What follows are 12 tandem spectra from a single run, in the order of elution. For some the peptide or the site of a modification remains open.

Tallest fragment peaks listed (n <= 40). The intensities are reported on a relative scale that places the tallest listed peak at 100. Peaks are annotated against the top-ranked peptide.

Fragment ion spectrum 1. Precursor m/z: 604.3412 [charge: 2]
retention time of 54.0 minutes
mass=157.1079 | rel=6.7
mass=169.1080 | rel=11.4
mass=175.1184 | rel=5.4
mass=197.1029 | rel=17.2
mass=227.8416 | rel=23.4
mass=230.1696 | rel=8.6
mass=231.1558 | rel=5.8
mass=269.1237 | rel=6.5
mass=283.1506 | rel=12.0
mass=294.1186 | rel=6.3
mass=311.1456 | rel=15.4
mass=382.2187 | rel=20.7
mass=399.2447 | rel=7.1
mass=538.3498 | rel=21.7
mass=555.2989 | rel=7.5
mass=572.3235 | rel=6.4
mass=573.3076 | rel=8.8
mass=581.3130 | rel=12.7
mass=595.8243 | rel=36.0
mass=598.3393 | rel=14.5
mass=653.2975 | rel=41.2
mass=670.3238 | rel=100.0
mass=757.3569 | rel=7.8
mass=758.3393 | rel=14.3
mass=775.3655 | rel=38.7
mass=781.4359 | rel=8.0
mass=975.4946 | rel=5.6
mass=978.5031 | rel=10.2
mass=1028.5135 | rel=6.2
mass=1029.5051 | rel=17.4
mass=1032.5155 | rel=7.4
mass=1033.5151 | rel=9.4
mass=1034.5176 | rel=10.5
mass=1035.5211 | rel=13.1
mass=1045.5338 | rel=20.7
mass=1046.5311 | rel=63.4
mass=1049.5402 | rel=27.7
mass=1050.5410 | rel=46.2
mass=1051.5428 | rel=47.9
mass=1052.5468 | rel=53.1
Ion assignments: 538.3498 y2 +SK(tmtpro), 781.4359 y5 +AGD, 555.2989 b6, 670.3238 b7 +D, 757.3569 b8 +S, 382.2187 y5-H2O++, 197.1029 b2-NH3, 311.1456 b3-NH3, 653.2975 b7-NH3, 595.8243 precursor-NH3++
Ranked matches:
1) RGNVAGDSK(tmtpro) (98%)
Monoisotopic mass: 1206.6641 Da; Mass error: +3.1 ppm; Explained intensity: 34%; Cleavages seen: 4 of 8

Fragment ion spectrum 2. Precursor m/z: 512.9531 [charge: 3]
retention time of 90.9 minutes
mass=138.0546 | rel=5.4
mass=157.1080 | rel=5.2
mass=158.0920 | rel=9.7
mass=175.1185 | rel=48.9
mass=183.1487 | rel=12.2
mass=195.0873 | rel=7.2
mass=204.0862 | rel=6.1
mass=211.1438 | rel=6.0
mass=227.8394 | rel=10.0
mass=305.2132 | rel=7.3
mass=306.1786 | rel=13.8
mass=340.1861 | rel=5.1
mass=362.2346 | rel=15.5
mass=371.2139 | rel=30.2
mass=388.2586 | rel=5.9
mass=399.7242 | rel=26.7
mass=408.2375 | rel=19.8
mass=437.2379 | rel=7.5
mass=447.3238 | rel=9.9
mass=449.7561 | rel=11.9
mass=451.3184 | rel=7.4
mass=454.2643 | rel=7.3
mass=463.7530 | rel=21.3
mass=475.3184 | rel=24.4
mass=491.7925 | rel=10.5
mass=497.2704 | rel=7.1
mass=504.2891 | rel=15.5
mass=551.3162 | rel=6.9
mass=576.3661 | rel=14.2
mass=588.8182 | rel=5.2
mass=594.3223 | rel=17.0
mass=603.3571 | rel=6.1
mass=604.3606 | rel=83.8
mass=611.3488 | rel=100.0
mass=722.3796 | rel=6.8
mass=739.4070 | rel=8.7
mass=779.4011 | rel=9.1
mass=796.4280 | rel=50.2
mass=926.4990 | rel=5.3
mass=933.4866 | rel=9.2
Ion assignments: 175.1185 y1 +R, 611.3488 y5, 306.1786 y5++, 739.4070 y6 +Q, 796.4280 y7 +G, 933.4866 y8 +H, 362.2346 b1 +(tmtpro)-G, 475.3184 b2 +L, 604.3606 b3 +E, 371.2139 b4++ +H, 399.7242 b5++ +G, 926.4990 b6 +Q, 463.7530 b6++, 157.1080 y1-H2O, 158.0920 y1-NH3, 497.2704 y4-NH3, 594.3223 y5-NH3, 722.3796 y6-NH3, 779.4011 y7-NH3, 447.3238 a2, 576.3661 a3, 183.1487 int(PI-CO), 195.0873 int(HG), 211.1438 int(PI), 340.1861 int(PIE), 437.2379 int(PPIE), 305.2132 intact tag
Ranked matches:
1) (tmtpro)-GLEHGQPPIER (99%)
Monoisotopic mass: 1535.8381 Da; Mass error: -0.4 ppm; Explained intensity: 83%; Cleavages seen: 7 of 10; Protein's organism: Homo sapiens

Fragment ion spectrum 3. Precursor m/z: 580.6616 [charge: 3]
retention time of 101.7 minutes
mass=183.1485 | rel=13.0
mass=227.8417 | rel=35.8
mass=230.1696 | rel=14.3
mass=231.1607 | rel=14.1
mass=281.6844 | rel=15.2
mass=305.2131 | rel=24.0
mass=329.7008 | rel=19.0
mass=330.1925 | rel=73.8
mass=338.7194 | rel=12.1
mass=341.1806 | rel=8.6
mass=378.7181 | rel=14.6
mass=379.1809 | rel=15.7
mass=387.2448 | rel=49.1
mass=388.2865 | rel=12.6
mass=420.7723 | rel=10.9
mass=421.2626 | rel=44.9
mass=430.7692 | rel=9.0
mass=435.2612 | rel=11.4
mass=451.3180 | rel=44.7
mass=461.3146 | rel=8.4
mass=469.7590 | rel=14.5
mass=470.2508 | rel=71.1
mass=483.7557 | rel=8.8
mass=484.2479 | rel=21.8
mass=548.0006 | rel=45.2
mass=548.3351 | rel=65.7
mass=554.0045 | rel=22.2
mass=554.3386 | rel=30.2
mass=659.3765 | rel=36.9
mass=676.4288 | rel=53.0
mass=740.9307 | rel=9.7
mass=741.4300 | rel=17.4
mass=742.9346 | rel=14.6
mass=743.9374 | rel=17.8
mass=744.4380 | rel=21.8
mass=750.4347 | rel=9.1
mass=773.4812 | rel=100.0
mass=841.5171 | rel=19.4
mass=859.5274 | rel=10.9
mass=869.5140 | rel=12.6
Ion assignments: -
Ranked matches: no peptide assigned

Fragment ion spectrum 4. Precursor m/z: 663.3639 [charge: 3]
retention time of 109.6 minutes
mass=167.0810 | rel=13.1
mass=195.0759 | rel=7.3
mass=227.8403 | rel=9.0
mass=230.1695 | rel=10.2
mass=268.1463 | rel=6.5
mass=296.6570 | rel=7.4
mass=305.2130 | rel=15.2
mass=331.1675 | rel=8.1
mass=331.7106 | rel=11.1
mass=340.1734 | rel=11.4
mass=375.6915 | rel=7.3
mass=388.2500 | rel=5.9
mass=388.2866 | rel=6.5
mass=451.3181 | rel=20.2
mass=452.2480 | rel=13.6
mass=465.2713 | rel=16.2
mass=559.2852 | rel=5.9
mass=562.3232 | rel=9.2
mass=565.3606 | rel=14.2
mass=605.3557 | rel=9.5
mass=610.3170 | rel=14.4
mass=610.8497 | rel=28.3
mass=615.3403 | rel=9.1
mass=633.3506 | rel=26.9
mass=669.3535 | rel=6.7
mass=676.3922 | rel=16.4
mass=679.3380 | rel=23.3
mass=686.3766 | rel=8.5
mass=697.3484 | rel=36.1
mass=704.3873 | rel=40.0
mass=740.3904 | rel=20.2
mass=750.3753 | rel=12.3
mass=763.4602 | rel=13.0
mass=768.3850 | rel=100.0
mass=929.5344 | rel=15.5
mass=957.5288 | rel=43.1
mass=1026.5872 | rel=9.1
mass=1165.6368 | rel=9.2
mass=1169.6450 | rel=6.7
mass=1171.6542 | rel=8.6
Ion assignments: 451.3181 y1 +K(tmtpro), 565.3606 y2 +N, 331.7106 y3++ +P, 763.4602 y4 +T, 929.5344 y6 +S(-h2o)P, 465.2713 y6++, 1026.5872 y7 +P, 562.3232 y8++ +P, 610.8497 y9++ +P, 452.2480 b1 +(tmtpro)-M(ox), 610.3170 b3 +TG, 697.3484 b4 +S, 768.3850 b5 +A, 633.3506 b4-CH4SO, 679.3380 b4-H2O, 704.3873 b5-CH4SO, 750.3753 b5-H2O, 669.3535 a4, 740.3904 a5, 167.0810 int(PS(-h2o)), 559.2852 int(PPPS(-h2o)PT), 305.2130 intact tag
Ranked matches:
1) (tmtpro)-M(ox)TGSAPPPS(-h2o)PTPNK(tmtpro) (85%)
Monoisotopic mass: 1987.0694 Da; Mass error: +0.2 ppm; Explained intensity: 71%; Cleavages seen: 11 of 13; Protein's organism: Homo sapiens

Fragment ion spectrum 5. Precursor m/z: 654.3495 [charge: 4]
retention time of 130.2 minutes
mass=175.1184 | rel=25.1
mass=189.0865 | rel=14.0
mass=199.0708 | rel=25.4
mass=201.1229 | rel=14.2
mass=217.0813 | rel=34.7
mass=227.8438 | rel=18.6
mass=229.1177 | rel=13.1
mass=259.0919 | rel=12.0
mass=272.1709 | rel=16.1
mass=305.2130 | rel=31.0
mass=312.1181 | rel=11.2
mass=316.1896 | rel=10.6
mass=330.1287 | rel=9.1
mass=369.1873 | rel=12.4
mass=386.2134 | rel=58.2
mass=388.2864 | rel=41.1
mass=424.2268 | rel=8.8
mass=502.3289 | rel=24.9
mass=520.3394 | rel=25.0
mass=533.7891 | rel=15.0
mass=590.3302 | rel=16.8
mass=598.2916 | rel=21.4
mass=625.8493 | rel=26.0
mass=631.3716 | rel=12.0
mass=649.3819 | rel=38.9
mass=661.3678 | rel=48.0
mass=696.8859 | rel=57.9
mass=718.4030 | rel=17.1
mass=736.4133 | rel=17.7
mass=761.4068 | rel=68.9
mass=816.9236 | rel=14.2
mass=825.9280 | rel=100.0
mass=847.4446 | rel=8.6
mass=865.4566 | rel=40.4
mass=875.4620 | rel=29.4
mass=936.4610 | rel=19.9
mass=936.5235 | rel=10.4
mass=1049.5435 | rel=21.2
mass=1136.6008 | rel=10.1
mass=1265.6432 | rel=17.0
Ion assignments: 175.1184 y1 +R, 272.1709 y2 +P, 386.2134 y3 +N, 598.2916 y5 +PD, 533.7891 y9++, 590.3302 y10++ +I, 625.8493 y11++ +A, 661.3678 y12++ +A, 696.8859 y13++ +A, 761.4068 y14++ +E, 825.9280 y15++ +E, 875.4620 y16++ +V, 520.3394 b2 +K(tmtpro)S, 649.3819 b3 +E, 736.4133 b4 +S, 865.4566 b5 +E, 369.1873 y3-NH3, 936.4610 y8-NH3, 1049.5435 y9-NH3, 816.9236 y15-H2O++, 502.3289 b2-H2O, 631.3716 b3-H2O, 316.1896 b3-H2O++, 718.4030 b4-H2O, 847.4446 b5-H2O, 424.2268 b5-H2O++, 189.0865 int(SE-CO), 199.0708 int(SE-H2O), 201.1229 int(EV-CO), 217.0813 int(SE), 229.1177 int(EV), 259.0919 int(EE), 312.1181 int(EEA-H2O), 330.1287 int(EEA), 305.2130 intact tag
Ranked matches:
1) K(tmtpro)SESEVEEAAAIIAQRPDNPR (99%)
Monoisotopic mass: 2613.3683 Da; Mass error: +0.2 ppm; Explained intensity: 90%; Cleavages seen: 15 of 20; Protein's organism: Homo sapiens

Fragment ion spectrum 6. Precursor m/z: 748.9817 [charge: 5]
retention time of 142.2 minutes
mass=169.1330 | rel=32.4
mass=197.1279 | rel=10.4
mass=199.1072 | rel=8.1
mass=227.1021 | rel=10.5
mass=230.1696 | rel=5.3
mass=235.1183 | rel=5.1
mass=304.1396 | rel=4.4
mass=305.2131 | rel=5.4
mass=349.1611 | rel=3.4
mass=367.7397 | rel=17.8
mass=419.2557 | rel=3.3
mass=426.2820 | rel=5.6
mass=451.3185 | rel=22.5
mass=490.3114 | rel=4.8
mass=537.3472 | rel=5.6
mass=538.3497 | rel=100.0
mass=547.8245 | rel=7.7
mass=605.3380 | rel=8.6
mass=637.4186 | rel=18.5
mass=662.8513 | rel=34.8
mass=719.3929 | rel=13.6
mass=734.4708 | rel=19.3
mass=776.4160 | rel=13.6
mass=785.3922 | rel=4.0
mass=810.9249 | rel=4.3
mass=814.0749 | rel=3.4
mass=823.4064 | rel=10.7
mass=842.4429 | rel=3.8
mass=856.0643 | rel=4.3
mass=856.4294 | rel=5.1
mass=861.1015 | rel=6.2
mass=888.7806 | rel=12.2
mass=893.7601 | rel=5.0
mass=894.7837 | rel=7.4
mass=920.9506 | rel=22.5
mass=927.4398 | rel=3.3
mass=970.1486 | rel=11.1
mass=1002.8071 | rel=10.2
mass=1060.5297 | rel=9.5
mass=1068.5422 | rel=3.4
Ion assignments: 451.3185 y1 +K(tmtpro), 538.3497 y2 +S, 637.4186 y3 +V, 734.4708 y4 +P, 367.7397 y4++, 419.2557 b1 +(tmtpro)-N, 426.2820 b2++ +K(tmtpro), 490.3114 b3++ +Q, 547.8245 b4++ +D, 605.3380 b5++ +D, 662.8513 b6++ +D, 719.3929 b7++ +L, 776.4160 b8++ +N, 856.4294 b9++ +C(cam), 920.9506 b10++ +E, 856.0643 b16+++, 893.7601 b17+++ +I, 927.4398 b18+++ +T, 1002.8071 b20+++ +PE, 1060.5297 b13-H3PO4++, 169.1330 int(PV-CO), 197.1279 int(PV), 199.1072 int(TP), 227.1021 int(EP), 235.1183 int(PH), 349.1611 int(PHN), 305.2131 intact tag
Ranked matches:
1) (tmtpro)-NK(tmtpro)QDDDLNC(cam)EPLS(ph)PHNITPEPVSK(tmtpro) via the M+1 peak (80%)
2) (tmtpro)-NK(tmtpro)QDDDLNC(cam)EPLSPHNIT(ph)PEPVSK(tmtpro) via the M+1 peak (15%)
Positional isomers that this scan does not fully resolve.
Protein's organism: Homo sapiens

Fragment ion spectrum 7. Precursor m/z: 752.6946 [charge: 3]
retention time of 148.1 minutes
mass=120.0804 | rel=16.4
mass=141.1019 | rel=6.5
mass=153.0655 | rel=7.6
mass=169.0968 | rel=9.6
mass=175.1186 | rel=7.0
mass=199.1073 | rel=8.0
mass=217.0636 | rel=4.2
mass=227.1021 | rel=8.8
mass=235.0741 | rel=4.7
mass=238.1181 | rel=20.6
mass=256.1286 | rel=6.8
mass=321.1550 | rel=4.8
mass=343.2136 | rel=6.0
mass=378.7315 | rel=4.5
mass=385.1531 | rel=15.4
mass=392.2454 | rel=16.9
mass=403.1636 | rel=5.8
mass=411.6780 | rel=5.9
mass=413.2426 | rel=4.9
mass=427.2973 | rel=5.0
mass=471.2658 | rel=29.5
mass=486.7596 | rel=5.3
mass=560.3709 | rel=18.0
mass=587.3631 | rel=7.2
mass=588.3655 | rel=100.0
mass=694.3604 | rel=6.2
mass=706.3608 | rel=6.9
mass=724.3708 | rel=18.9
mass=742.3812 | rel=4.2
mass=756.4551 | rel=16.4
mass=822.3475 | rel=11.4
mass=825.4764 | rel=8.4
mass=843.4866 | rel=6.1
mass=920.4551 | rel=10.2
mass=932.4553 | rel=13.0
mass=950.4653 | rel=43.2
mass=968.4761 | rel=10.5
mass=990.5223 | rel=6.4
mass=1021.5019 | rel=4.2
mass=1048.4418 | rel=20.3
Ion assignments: 175.1186 y1 +R, 471.2658 y5, 822.3475 y8 +PSS(ph), 411.6780 y8++, 1048.4418 y10 +PE, 392.2454 b1 +(tmtpro)-S, 588.3655 b3 +PV, 756.4551 b5 +PA, 843.4866 b6 +S, 990.5223 b7 +M(ox), 724.3708 y8-H3PO4, 403.1636 y8-NH3++, 950.4653 y10-H3PO4, 1021.5019 y11-H3PO4, 825.4764 b6-H2O, 560.3709 a3, 141.1019 int(PA-CO), 169.0968 int(PA), 199.1073 int(PE-CO), 217.0636 int(SM(ox)-H2O), 227.1021 int(PE), 235.0741 int(SM(ox)), 238.1181 int(PAS-H2O), 256.1286 int(PAS), 120.0804 imm F
Ranked matches:
1) (tmtpro)-SPVPASM(ox)FAPEPSS(ph)PGAAR (85%)
2) (tmtpro)-SPVPASM(ox)FAPEPS(ph)SPGAAR (10%)
Positional isomers that this scan does not fully resolve.
Monoisotopic mass: 2255.0618 Da; Mass error: +0.1 ppm; Explained intensity: 78%; Cleavages seen: 9 of 18; Protein's organism: Homo sapiens

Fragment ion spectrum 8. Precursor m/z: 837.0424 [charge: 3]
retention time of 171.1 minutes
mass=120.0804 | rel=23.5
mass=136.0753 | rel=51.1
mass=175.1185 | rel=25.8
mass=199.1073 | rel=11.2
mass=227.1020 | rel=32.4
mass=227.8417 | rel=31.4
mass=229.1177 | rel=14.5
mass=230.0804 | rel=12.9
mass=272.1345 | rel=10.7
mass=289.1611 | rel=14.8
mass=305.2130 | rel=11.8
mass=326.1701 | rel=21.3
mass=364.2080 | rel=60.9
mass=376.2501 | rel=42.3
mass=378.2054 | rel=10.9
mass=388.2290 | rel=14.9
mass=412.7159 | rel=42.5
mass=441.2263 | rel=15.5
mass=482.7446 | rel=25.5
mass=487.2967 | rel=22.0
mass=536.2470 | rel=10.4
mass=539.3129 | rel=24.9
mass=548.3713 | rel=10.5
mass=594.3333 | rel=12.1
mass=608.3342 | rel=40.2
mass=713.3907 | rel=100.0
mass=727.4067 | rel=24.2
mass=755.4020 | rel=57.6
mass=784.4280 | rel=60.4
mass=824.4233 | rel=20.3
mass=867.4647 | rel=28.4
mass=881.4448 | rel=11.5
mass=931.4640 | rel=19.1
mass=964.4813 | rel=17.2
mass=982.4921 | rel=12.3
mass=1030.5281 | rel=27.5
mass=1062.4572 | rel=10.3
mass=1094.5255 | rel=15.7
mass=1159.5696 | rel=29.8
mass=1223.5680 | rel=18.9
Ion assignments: 175.1185 y1 +R, 289.1611 y2 +N, 388.2290 y3 +V, 487.2967 y4 +V, 713.3907 y6 +PE, 784.4280 y7 +A, 931.4640 y8 +M(ox), 1094.5255 y9 +Y, 1223.5680 y10 +E, 376.2501 b1 +(tmtpro)-A, 539.3129 b2 +Y, 272.1345 y2-NH3, 867.4647 y8-CH4SO, 1030.5281 y9-CH4SO, 1159.5696 y10-CH4SO, 608.3342 b3-H3PO4, 755.4020 b4-H3PO4, 199.1073 int(PE-CO), 227.1020 int(PE), 229.1177 int(EV), 326.1701 int(PEV), 120.0804 imm F, 136.0753 imm Y, 305.2130 intact tag
Ranked matches:
1) (tmtpro)-AYS(ph)FC(cam)GTIEYM(ox)APEVVNR via the M+2 peak (90%)
Monoisotopic mass: 2506.1234 Da; Explained intensity: 69%; Cleavages seen: 11 of 17; Protein's organism: Homo sapiens

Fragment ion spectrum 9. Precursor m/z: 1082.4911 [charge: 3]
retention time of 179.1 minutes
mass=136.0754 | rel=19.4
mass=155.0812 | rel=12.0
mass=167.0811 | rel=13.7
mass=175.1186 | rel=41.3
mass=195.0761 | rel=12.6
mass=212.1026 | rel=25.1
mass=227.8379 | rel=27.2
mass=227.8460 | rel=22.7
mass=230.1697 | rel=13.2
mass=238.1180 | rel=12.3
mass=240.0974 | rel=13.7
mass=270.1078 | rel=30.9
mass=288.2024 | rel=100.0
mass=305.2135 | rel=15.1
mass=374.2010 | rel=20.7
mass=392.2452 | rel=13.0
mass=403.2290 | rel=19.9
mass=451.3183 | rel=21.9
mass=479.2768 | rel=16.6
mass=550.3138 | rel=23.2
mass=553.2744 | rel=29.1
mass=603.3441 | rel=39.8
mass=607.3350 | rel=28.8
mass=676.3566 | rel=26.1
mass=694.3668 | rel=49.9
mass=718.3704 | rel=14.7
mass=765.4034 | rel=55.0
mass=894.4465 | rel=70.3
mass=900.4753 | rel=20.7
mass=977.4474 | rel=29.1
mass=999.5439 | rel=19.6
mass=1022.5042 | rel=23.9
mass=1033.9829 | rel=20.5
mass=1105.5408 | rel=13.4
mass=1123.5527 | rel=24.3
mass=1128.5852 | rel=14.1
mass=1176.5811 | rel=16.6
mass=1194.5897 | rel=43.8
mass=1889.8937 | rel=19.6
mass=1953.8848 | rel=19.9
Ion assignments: 175.1186 y1 +R, 288.2024 y2 +L, 403.2290 y3 +D, 603.3441 y5 +SL, 718.3704 y6 +D, 392.2452 b1 +(tmtpro)-S, 479.2768 b2 +S, 550.3138 b3 +A, 607.3350 b4 +G, 694.3668 b5 +S, 765.4034 b6 +A, 894.4465 b7 +E, 1022.5042 b8 +Q, 1123.5527 b9 +T, 1194.5897 b10 +A, 900.4753 y8-H3PO4, 999.5439 y9-H3PO4, 1128.5852 y10-H3PO4, 676.3566 b5-H2O, 1105.5408 b9-H2O, 1176.5811 b10-H2O, 155.0812 int(PG), 270.1078 int(PGD), 136.0754 imm Y, 305.2135 intact tag
Ranked matches:
1) (tmtpro)-SSAGSAEQTAPGDSTGYM(ox)EVS(ph)LDSLDLR via the M+1 peak (98%)
Monoisotopic mass: 3243.4451 Da; Explained intensity: 71%; Cleavages seen: 15 of 27; Protein's organism: Homo sapiens

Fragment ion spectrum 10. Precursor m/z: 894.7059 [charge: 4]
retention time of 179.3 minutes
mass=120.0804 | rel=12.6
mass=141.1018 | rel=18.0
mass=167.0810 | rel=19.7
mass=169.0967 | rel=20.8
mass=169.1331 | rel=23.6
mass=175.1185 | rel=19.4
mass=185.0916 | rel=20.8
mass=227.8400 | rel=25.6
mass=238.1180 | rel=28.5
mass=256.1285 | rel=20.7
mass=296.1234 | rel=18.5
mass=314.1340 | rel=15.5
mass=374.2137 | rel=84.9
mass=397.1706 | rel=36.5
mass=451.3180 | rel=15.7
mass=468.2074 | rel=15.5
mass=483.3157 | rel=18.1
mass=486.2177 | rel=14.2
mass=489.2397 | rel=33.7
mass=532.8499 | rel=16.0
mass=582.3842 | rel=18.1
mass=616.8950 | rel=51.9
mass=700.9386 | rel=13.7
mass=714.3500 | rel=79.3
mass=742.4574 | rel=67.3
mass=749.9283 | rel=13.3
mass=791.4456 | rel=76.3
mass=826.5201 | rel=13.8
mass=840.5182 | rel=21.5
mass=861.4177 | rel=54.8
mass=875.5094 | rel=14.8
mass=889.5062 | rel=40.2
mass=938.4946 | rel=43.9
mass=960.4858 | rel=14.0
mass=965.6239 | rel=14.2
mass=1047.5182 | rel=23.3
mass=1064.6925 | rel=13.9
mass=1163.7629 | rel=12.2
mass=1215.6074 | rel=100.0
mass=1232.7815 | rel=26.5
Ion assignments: 175.1185 y1 +R, 374.2137 y4 +GAA, 489.2397 y5 +N(deam), 714.3500 y7 +PQ, 861.4177 y8 +F, 960.4858 y9 +V, 1047.5182 y10 +S, 1215.6074 y12 +PA, 965.6239 b3 +(tmtpro)-K(tmtpro)VE, 483.3157 b3++, 1064.6925 b4 +V, 532.8499 b4++, 1163.7629 b5 +V, 582.3842 b5++, 749.9283 b8++ +S(ph)PA, 938.4946 b11++ +T(ph)PV, 1232.7815 b6-H3PO4, 616.8950 b6-H3PO4++, 700.9386 b8-H3PO4++, 791.4456 b9-H3PO4++, 889.5062 b11-H3PO4++, 141.1018 int(PA-CO), 167.0810 int(PS-H2O), 169.0967 int(PA), 185.0916 int(PS), 238.1180 int(PAS-H2O), 256.1285 int(PAS), 296.1234 int(PSE-H2O), 314.1340 int(PSE), 486.2177 int(PSETA), 120.0804 imm F
Ranked matches:
1) (tmtpro)-K(tmtpro)VEVVS(ph)PAT(ph)PVPSETAPASVFPQN(deam)GAAR (90%)
Monoisotopic mass: 3574.7971 Da; Mass error: -0.7 ppm; Explained intensity: 80%; Cleavages seen: 13 of 27; Protein's organism: Homo sapiens

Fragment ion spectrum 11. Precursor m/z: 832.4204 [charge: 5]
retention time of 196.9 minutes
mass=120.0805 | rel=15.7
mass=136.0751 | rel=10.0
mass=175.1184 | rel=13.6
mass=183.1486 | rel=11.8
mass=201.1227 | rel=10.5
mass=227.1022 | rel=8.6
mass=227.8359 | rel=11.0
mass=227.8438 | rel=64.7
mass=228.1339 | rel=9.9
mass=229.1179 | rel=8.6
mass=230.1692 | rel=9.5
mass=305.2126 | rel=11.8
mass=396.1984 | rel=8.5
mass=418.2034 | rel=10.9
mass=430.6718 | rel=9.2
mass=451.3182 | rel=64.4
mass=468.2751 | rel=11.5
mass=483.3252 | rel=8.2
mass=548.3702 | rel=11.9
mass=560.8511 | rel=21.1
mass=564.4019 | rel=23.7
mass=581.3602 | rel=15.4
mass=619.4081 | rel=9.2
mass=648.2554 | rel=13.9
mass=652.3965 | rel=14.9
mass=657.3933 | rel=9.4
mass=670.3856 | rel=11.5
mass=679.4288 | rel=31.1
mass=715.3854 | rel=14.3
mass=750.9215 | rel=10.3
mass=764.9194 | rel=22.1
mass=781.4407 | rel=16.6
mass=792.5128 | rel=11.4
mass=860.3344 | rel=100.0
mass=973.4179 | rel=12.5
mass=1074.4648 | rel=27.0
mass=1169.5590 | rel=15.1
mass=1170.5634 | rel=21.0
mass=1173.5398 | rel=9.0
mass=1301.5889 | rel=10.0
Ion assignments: 175.1184 y1 +R, 418.2034 y3 +NE, 648.2554 y5 +DD, 860.3344 y7 +PD, 430.6718 y7++, 973.4179 y8 +I, 1074.4648 y9 +T, 1173.5398 y10 +V, 1301.5889 y11 +Q, 715.3854 b7++, 764.9194 b8++ +V, 560.8511 b5-H3PO4++, 305.2126 intact tag
Ranked matches:
1) (tmtpro)-K(tmtpro)INSS(ph)PNVNTTASGVEDLNIIQVTIPDDDNER via the M+1 peak (35%)
2) (tmtpro)-K(tmtpro)INS(ph)SPNVNTTASGVEDLN(deam)IIQVTIPDDDNER (25%)
3) (tmtpro)-K(tmtpro)INS(ph)SPNVN(deam)TTASGVEDLNIIQVTIPDDDNER (20%)
4) (tmtpro)-K(tmtpro)INS(ph)SPNVNTTASGVEDLNIIQVTIPDDDNER via the M+1 peak (10%)
Protein's organism: Homo sapiens

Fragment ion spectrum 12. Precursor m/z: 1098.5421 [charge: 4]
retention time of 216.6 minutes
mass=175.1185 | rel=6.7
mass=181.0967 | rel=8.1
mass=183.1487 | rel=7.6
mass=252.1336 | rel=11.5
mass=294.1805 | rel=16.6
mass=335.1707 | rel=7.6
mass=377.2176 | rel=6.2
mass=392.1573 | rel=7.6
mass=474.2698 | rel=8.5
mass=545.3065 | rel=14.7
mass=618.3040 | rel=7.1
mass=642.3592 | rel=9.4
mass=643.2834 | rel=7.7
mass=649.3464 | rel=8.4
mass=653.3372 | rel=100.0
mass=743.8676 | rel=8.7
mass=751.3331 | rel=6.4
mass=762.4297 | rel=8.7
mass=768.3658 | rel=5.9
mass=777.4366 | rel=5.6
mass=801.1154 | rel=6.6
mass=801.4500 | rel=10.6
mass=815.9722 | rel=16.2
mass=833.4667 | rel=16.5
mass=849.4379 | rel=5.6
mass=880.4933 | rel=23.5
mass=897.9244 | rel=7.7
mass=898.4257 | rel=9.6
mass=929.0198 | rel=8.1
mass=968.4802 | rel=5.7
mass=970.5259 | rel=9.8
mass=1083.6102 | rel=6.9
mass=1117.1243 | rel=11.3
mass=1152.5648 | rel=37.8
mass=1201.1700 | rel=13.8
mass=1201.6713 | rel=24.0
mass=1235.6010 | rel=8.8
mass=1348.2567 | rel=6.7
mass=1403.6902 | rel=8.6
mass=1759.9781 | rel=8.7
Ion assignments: 175.1185 y1 +R, 653.3372 y5, 768.3658 y6 +D, 968.4802 y8 +SL, 1152.5648 y10 +PS, 751.3331 y13++ +PAT(ph), 649.3464 b3 +(tmtpro)-ESQ, 762.4297 b4 +L, 833.4667 b5 +A, 970.5259 b6 +H, 1083.6102 b7 +I, 815.9722 b9++ +K(tmtpro)D, 1759.9781 b10 +E, 880.4933 b10++, 929.0198 b11++ +P, 1235.6010 y11-H3PO4, 618.3040 y11-H3PO4++, 1403.6902 y13-H3PO4, 897.9244 y16-H3PO4++, 1117.1243 b15-H3PO4++, 1201.1700 b17-H3PO4++, 392.1573 int(PLT(ph)), 643.2834 int(PPLS(ph)PA), 898.4257 y16-H3PO4++ iso1, 1201.6713 b17-H3PO4++ iso1
Ranked matches:
1) (tmtpro)-ESQLAHIK(tmtpro)DEPPPLS(ph)PAPLT(ph)PAT(ph)PSSLDPFFSR (90%)
Monoisotopic mass: 4390.1226 Da; Mass error: +3.8 ppm; Explained intensity: 74%; Cleavages seen: 14 of 32; Protein's organism: Homo sapiens

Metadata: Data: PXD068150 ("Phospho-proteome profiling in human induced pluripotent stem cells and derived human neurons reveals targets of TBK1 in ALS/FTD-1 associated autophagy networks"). Species of origin: Homo sapiens. The sample: method: TMTpro 18-plex, Orbitrap HCD MS2. Digest: trypsin. MS/MS fragmentation: HCD.